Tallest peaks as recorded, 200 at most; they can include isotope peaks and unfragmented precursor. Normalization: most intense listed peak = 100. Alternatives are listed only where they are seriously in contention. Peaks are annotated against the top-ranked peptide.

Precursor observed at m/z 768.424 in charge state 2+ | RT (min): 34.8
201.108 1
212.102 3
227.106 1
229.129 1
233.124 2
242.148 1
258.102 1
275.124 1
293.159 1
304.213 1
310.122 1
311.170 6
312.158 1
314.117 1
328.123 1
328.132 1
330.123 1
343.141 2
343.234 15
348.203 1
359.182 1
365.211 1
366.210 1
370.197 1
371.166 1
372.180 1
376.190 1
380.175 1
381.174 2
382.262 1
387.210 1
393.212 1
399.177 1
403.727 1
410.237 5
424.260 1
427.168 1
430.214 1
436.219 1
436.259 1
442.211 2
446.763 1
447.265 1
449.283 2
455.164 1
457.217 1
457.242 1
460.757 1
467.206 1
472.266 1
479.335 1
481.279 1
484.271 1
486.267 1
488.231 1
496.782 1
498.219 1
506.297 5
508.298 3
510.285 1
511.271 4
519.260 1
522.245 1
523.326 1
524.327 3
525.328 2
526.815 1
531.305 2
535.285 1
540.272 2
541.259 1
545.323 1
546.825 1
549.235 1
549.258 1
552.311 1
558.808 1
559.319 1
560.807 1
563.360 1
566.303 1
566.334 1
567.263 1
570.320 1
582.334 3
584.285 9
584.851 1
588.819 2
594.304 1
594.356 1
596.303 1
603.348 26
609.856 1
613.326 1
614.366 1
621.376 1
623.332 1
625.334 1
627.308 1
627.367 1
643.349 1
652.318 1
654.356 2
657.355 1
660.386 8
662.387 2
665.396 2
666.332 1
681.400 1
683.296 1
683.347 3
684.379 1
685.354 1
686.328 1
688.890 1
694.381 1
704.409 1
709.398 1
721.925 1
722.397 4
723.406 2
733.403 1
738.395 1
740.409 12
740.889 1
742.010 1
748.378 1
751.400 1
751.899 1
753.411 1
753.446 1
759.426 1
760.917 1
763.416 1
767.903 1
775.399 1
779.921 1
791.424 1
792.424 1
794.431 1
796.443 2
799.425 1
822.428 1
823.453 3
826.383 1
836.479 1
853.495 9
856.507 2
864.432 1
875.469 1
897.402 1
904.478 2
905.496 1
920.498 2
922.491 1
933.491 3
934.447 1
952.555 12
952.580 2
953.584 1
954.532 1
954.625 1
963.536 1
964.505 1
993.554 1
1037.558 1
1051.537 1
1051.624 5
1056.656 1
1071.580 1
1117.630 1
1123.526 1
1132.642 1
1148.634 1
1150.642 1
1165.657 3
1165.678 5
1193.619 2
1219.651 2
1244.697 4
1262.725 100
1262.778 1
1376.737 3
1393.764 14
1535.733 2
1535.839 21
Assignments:
y3 343.234
y4 506.297
y5 603.348
y6 740.409
y7 853.495
y8 952.555
y9 1051.624
y10 1165.678
y11 1262.725
y12 1393.764
b6 584.285
b7 683.347
b8 796.443
b9 933.491
b11 1193.619
y7-NH3 836.479
y10-NH3 1148.634
y12-NH3 1376.737
b5-H2O 467.206
b6-NH3 567.263
b7-NH3 666.332
a9 905.496
parent-H2O 2+ 759.426
parent 1535.839
PN internal 212.102
PNV internal 311.170
MPN internal 343.141
LHP internal 348.203
PNVV internal 410.237
MPNV internal 442.211
VVLH internal 449.283
PYPV internal 457.242
PNVVL internal 523.326
PNVVLH internal 660.386
Candidate sequences:
1) AAMPNVVLHPYPVK [0.99]
Chemical formula: C72H114N18O17S
Calculated monoisotopic mass: 1534.8330 Da
Bonds covered: 10 of 13
Source protein: YdcF-like family protein (CCNA_02301, A0A0H3C9H1)
Location: 141-154
Taxon: Caulobacter vibrioides
Order not fixed by the main ion series: P12-K14

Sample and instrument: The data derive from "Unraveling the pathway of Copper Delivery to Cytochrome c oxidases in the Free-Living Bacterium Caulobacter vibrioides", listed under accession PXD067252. The sample is from Caulobacter vibrioides NA1000. Sample conditions: strain: NA1000; material: whole cells. The peptides come from proteins digested with trypsin. Tandem mass spectra were obtained on timsTOF Pro.